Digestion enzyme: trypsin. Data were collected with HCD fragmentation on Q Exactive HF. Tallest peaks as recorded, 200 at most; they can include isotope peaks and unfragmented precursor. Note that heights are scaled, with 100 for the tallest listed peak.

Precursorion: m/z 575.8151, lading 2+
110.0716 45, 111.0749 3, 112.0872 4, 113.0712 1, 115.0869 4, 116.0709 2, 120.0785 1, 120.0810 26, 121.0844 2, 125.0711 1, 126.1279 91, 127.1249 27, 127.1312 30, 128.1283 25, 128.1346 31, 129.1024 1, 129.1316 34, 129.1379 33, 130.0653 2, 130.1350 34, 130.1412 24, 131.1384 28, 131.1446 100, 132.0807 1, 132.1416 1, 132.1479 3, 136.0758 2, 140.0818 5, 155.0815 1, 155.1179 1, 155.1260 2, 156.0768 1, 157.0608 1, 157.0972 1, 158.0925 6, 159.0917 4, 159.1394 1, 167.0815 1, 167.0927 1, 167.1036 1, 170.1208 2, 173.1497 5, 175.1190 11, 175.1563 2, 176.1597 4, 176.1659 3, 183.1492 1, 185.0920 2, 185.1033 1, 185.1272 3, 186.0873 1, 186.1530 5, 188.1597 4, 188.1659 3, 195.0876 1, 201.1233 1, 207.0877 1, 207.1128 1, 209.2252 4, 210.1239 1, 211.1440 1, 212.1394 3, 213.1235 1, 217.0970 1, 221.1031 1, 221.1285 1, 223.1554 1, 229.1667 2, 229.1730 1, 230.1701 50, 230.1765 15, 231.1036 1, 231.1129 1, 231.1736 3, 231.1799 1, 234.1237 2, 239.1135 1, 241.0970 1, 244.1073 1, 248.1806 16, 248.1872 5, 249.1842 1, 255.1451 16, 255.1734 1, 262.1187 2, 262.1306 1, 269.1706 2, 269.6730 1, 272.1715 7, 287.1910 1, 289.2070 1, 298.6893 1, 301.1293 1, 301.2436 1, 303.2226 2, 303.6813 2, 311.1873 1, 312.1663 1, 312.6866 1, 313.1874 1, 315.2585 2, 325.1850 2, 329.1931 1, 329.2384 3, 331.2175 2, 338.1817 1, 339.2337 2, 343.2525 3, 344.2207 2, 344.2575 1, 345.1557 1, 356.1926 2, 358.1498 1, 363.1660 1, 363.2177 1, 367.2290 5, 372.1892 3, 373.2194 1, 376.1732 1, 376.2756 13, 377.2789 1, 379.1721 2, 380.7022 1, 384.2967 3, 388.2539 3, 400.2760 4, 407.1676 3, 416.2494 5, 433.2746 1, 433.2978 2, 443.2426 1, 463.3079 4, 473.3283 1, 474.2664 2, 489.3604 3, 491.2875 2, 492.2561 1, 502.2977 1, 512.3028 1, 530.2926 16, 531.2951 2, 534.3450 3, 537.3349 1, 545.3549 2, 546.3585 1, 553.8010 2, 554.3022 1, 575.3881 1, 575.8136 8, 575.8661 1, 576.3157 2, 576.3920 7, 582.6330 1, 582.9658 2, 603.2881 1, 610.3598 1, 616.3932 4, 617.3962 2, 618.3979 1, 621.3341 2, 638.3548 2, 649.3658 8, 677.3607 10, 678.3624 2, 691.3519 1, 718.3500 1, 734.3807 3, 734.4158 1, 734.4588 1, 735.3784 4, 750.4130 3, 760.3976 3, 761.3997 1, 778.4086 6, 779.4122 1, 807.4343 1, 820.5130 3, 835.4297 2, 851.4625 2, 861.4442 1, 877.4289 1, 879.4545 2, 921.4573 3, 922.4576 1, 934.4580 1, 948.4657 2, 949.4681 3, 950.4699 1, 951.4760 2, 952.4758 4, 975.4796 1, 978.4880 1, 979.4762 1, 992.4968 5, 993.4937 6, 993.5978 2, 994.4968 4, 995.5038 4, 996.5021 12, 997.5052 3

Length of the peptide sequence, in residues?
7 amino acid residues.

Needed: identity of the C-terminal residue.
The residue is arginine (R).

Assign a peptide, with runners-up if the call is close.
[TMT6plex]-WNFTTPR
Reliability: secure, 99%

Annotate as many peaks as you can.
* 112.0872 = imm R-NH3
* 120.0810 = imm F
* 121.0844 = imm F iso1
* 126.1279 = reporter
* 127.1249 = reporter
* 127.1312 = reporter
* 128.1283 = reporter
* 128.1346 = reporter
* 129.1316 = reporter
* 129.1379 = reporter
* 130.1350 = reporter
* 130.1412 = reporter
* 131.1384 = reporter
* 131.1446 = reporter
* 132.1416 = reporter iso1
* 132.1479 = reporter iso1
* 158.0925 = y1-NH3
* 159.0917 = imm W
* 175.1190 = y1
* 230.1701 = intact tag
* 255.1451 = y2-NH3
* 272.1715 = y2
* 345.1557 = int. NFT-H2O
* 356.1926 = y3-NH3
* 363.1660 = int. NFT
* 373.2194 = y3
* 388.2539 = a1
* 416.2494 = b1
* 474.2664 = y4
* 502.2977 = a2
* 530.2926 = b2
* 531.2951 = b2 iso1
* 575.8136 = p(2+)
* 576.3157 = p(2+) iso1
* 621.3341 = y5
* 649.3658 = a3
* 677.3607 = b3
* 678.3624 = b3 iso1
* 718.3500 = y6-NH3
* 735.3784 = y6
* 750.4130 = a4
* 760.3976 = b4-H2O
* 761.3997 = b4-H2O iso1
* 778.4086 = b4
* 779.4122 = b4 iso1
* 851.4625 = a5
* 861.4442 = b5-H2O
* 879.4545 = b5

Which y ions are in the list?
y1, y2, y3, y4, y5 and y6.

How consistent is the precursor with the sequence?
The deviation from the calculated m/z of 575.8140 is +2.0 ppm.

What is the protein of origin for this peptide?
Cytoskeleton-associated protein 5 (CKAP5, Q14008), residues 1183 to 1189.